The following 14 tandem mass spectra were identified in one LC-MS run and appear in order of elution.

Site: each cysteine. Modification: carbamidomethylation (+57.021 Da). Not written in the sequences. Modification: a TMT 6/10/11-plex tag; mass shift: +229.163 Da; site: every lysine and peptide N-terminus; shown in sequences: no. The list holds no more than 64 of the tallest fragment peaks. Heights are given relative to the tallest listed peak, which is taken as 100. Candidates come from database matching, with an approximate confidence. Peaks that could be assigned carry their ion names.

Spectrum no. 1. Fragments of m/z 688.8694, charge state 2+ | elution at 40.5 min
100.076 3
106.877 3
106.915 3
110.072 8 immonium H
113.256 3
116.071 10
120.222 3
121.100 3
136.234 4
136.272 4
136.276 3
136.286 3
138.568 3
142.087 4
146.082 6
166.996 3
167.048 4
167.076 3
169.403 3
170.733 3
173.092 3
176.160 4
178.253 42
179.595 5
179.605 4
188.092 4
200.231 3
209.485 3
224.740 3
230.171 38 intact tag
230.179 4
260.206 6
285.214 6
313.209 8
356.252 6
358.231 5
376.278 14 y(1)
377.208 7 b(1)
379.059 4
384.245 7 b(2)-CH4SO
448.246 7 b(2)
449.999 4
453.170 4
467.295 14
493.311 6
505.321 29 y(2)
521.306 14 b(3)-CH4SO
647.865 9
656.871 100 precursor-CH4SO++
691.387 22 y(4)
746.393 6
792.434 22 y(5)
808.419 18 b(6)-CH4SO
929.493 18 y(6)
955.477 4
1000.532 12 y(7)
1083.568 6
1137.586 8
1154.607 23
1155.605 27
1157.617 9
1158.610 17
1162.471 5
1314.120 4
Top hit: M[Oxidation]AHTADEK (99%)

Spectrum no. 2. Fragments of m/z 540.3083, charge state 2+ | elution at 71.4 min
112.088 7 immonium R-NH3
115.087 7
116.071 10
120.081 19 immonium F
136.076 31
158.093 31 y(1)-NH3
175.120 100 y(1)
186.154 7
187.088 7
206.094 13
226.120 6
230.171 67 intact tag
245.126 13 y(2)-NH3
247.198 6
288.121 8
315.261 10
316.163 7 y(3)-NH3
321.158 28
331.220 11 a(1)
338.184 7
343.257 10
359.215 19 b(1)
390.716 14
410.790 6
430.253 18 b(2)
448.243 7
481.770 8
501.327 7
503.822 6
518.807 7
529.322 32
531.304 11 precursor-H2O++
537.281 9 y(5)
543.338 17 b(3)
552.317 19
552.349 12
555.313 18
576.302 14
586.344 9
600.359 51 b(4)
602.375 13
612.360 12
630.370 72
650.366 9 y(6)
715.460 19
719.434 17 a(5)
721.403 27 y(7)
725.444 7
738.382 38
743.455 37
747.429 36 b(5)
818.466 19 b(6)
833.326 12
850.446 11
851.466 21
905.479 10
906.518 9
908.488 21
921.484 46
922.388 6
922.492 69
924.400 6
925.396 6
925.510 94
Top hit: EALGFASR (99%)

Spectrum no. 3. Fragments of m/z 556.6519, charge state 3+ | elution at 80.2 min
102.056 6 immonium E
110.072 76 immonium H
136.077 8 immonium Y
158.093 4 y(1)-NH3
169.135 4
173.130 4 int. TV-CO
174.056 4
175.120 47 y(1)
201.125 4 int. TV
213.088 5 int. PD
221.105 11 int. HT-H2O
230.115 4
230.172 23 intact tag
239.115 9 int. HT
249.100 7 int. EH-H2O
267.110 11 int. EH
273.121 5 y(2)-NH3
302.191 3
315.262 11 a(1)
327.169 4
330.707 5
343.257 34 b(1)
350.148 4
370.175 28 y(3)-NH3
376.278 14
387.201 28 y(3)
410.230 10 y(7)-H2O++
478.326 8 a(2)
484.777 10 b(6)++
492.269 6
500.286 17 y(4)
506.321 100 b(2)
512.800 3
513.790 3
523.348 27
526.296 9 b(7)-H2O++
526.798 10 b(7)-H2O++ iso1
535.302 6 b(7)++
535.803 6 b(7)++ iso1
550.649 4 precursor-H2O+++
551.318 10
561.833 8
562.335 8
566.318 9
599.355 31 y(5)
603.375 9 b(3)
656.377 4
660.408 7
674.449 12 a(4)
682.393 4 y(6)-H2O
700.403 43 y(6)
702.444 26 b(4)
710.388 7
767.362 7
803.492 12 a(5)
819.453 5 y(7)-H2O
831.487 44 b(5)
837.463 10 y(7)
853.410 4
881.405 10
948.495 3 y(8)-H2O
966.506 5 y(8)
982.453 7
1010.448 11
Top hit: LYPVEHTVIPDR (99%)

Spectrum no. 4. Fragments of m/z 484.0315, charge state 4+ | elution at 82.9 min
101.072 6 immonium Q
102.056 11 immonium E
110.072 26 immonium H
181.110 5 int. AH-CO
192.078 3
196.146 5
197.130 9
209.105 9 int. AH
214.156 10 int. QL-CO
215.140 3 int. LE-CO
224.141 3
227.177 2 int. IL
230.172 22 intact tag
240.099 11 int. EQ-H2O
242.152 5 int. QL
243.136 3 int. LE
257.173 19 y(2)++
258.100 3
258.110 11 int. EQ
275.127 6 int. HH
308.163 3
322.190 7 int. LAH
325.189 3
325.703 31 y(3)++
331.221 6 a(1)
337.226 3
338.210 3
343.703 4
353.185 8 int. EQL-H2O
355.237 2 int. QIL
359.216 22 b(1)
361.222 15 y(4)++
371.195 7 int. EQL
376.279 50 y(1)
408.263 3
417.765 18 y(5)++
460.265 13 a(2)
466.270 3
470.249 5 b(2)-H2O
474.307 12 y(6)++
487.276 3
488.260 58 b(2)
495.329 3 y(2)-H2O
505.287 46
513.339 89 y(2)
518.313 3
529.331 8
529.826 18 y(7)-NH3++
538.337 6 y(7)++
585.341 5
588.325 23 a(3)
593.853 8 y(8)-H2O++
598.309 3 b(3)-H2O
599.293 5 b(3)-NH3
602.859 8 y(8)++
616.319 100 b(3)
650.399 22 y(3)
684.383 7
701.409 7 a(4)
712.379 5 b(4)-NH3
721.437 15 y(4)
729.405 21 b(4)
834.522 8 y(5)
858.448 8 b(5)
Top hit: EEQLEQILAHHK (99%)

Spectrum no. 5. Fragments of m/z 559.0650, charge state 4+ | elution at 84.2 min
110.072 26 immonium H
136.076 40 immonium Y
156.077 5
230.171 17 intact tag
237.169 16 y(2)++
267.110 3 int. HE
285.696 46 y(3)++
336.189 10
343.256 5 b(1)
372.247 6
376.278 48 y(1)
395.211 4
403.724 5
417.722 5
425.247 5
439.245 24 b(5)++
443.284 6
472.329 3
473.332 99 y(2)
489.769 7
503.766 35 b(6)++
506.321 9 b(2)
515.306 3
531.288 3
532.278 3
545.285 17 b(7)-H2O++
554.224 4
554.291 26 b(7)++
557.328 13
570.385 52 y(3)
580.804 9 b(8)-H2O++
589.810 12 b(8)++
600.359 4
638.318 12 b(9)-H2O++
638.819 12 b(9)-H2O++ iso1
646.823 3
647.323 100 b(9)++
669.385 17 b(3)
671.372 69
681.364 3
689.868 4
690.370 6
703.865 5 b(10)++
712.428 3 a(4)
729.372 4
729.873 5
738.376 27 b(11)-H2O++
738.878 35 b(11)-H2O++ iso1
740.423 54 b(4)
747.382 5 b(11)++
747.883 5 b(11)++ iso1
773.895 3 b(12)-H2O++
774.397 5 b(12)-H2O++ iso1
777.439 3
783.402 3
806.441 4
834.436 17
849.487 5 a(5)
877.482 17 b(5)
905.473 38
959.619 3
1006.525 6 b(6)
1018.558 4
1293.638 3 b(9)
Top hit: LYYAHETADISAVPPK (99%)

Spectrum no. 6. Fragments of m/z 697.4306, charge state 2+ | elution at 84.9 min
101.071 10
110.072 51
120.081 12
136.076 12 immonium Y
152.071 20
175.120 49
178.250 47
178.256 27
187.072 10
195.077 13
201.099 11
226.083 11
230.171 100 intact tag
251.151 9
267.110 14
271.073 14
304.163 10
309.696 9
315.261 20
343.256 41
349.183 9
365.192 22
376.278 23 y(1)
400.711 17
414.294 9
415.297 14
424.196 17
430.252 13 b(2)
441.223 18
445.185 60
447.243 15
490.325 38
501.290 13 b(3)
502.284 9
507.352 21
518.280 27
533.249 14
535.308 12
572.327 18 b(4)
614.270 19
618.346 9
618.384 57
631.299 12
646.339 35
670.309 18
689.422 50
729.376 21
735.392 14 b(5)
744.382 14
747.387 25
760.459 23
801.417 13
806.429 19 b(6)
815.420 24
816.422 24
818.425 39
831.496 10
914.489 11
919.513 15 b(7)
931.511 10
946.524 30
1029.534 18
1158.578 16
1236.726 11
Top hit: AEAAYALVK (90%)

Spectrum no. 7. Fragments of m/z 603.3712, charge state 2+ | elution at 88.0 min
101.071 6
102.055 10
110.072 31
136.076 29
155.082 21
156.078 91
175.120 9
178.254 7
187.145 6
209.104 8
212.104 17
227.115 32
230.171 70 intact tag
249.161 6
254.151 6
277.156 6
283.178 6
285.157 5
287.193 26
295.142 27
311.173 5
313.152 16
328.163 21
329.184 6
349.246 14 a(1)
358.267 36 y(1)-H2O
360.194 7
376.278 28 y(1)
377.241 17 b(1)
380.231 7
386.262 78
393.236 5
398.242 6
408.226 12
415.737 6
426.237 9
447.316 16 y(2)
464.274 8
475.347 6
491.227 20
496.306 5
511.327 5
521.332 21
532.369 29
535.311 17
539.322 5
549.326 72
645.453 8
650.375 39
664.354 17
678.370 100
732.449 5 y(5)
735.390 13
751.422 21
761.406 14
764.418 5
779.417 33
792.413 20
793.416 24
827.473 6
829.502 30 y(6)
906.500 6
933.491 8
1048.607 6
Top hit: FPGLDAK (90%)

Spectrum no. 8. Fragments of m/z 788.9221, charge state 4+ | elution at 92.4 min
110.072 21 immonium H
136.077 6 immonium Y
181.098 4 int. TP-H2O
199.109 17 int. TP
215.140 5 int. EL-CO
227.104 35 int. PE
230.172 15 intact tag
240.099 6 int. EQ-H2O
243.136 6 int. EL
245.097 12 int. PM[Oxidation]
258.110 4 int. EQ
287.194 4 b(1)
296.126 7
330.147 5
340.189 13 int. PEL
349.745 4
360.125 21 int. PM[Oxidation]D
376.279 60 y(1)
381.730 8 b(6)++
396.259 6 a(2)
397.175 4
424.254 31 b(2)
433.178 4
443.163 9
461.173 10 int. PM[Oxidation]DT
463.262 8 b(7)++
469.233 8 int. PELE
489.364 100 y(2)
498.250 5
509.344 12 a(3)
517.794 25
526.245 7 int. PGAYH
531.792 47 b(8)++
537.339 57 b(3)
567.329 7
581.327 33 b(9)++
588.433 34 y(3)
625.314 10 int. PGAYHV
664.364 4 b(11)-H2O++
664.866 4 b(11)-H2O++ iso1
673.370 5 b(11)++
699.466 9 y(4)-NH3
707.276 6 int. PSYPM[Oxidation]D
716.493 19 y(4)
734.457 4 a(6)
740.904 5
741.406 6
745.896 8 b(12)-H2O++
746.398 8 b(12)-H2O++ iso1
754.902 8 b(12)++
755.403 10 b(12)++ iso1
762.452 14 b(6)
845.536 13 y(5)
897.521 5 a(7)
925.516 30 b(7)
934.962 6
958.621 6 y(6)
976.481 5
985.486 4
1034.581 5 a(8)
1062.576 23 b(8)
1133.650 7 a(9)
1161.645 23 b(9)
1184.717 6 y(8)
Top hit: GHIPGAYHVPSYPM[Oxidation]DTPELEQVLK (99%)

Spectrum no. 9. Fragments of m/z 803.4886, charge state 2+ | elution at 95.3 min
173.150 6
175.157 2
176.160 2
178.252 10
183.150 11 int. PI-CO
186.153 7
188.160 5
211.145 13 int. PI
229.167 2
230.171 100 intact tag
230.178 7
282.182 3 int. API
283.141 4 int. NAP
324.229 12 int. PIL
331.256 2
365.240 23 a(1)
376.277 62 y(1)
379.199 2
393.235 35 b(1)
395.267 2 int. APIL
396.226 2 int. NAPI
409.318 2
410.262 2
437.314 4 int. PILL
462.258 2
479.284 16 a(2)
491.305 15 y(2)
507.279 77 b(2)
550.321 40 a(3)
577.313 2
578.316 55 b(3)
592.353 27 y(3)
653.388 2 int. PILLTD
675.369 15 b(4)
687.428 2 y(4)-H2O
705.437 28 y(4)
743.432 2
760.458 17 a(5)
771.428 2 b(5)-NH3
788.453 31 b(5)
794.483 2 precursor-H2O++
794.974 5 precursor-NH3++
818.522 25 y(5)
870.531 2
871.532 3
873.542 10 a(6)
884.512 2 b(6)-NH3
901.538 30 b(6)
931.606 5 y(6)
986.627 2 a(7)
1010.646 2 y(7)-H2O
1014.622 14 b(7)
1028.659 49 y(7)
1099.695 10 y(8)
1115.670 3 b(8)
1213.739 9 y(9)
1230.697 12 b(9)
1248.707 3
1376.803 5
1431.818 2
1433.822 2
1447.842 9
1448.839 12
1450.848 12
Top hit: YNAPILLTDK (99%)

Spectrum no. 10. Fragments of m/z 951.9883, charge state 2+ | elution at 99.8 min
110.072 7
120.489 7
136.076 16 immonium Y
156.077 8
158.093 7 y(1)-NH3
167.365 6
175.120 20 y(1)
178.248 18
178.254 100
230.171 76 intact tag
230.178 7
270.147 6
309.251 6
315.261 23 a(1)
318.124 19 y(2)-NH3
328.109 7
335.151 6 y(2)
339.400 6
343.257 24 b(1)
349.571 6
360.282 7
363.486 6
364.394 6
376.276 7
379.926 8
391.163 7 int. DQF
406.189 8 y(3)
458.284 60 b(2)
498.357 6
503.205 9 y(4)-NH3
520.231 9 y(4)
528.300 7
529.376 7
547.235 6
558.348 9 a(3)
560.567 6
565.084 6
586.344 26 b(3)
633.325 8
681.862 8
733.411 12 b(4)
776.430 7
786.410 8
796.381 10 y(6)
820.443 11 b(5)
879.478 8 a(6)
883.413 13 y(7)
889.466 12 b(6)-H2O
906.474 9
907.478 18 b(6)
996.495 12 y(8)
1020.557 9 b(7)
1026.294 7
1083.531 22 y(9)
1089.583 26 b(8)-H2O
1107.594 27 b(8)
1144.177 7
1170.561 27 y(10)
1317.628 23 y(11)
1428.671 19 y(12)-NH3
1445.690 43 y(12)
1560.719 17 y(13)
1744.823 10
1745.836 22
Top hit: LDQFSSLSYINACR (99%)

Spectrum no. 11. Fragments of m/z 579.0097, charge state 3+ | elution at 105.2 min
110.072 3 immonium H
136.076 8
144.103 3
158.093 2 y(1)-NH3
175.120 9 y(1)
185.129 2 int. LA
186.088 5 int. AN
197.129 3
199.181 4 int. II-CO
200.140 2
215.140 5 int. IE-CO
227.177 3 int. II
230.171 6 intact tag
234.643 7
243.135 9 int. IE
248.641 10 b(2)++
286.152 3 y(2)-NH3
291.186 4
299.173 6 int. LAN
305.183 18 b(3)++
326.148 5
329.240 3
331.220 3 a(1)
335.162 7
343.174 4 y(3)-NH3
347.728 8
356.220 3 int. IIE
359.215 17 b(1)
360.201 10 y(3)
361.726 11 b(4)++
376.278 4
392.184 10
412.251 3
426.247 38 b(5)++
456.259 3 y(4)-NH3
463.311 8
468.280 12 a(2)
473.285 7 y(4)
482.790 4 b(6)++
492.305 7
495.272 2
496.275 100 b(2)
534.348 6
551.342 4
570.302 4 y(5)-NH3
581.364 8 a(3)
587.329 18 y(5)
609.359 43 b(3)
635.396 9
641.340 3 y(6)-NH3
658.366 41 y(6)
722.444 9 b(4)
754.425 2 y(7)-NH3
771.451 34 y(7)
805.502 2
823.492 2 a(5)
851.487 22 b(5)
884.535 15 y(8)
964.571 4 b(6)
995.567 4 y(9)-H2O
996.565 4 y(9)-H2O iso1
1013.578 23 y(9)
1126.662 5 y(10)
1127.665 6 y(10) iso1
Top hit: EHIIEILANLGQR (99%)

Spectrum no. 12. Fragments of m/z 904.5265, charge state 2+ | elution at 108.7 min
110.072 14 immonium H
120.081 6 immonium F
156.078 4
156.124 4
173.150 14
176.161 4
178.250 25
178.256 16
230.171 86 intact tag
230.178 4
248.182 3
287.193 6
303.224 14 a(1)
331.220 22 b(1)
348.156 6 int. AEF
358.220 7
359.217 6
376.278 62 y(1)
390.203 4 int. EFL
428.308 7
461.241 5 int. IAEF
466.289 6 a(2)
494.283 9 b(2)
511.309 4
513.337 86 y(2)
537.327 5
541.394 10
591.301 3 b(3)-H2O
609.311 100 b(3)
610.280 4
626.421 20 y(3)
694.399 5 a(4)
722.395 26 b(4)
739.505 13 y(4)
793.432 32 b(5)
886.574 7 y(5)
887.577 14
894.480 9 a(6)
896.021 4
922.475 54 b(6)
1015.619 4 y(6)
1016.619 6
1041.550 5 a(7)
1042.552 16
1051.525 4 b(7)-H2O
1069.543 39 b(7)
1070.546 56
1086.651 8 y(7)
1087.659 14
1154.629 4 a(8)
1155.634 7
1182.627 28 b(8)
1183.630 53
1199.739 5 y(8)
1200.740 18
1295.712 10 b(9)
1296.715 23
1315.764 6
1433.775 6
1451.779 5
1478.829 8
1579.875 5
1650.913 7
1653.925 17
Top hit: TYDIAEFLIHK (99%)

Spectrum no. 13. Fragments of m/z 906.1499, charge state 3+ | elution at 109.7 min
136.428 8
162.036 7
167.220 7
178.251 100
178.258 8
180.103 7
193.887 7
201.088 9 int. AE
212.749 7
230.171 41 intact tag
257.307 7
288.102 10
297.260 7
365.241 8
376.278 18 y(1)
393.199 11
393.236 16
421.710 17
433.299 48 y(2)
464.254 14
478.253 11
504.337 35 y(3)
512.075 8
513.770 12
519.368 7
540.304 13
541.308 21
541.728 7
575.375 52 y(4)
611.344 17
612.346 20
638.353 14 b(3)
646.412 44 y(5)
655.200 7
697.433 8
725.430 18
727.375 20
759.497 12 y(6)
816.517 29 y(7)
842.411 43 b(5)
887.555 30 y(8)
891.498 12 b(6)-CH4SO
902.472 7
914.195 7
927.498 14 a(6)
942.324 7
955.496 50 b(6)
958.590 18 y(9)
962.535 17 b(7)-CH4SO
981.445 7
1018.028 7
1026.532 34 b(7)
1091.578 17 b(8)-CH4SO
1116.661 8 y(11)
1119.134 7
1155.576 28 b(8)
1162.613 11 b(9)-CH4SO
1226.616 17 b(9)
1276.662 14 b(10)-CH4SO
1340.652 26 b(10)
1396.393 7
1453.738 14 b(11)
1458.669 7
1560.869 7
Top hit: FFNM[Oxidation]GIAEANLM[Oxidation]GTAAGLAAAGK (99%)

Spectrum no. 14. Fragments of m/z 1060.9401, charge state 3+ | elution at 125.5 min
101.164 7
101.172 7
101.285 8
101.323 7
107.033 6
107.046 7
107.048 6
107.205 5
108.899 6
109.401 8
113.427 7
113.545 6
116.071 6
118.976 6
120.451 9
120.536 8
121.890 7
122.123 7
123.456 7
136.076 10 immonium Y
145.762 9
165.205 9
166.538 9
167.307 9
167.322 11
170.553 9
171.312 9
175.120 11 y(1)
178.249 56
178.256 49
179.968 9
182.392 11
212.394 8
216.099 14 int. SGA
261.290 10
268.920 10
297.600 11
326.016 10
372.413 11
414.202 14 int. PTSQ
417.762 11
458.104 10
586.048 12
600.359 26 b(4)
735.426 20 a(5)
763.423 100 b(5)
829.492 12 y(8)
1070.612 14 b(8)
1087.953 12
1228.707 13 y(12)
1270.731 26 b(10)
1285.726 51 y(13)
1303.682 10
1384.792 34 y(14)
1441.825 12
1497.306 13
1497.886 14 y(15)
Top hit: AELGYPPLVTPTSQIVGTQAVLNVLSGAR (90%)

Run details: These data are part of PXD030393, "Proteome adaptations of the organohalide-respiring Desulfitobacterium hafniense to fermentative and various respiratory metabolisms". Organism: Desulfitobacterium hafniense DCB-2. Conditions of this sample: strain: DCB-2; material: cells; extract: OFF-Gel peptide fraction; fraction: 05. Digestion of the proteins employed trypsin. Instrument: Orbitrap Fusion Lumos, HCD.